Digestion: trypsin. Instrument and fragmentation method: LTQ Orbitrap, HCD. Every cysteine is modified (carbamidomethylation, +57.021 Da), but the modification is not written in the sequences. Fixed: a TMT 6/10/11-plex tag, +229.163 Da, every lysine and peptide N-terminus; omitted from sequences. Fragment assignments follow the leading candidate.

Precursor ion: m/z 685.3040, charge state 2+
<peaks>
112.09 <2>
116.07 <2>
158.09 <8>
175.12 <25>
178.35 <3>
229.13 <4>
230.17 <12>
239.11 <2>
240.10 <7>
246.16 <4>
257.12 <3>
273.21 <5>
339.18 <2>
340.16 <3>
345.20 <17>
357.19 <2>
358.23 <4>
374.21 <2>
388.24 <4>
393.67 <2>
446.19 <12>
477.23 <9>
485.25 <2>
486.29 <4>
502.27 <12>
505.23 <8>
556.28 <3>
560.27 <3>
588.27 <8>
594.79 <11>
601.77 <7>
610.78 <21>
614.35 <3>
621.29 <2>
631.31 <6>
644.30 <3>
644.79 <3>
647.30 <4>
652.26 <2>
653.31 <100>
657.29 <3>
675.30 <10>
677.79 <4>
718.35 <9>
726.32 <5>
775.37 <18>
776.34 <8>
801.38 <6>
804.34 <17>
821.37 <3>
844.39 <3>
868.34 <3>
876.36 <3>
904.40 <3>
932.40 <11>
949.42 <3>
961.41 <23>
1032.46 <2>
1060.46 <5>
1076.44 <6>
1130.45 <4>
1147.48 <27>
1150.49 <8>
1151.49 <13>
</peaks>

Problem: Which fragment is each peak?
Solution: imm. R-NH3 = 112.09 | y1-NH3 = 158.09 | y1 = 175.12 | y2-NH3 = 229.13 | whole tag = 230.17 | y2 = 246.16 | b1 = 345.20 | y3-NH3 = 357.19 | y3 = 374.21 | a2 = 477.23 | y4-NH3 = 485.25 | y4 = 502.27 | b2 = 505.23 | b3-CH4SO = 588.27 | y5 = 631.31 | b3 = 652.26 | prec-CH4SO^2 = 653.31 | b4-CH4SO = 675.30 | y6 = 718.35 | y7-CH4SO = 801.38 | b5-CH4SO = 804.34 | b5 = 868.34 | b6-CH4SO = 932.40 | y8-CH4SO = 961.41 | b7-CH4SO = 1060.46

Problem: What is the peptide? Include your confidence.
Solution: DCM(ox)SEQQAR
Probability correct: 0.99

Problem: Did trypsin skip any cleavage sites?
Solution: None were missed.

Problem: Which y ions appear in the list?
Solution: y1, y2, y3, y4, y5 and y6.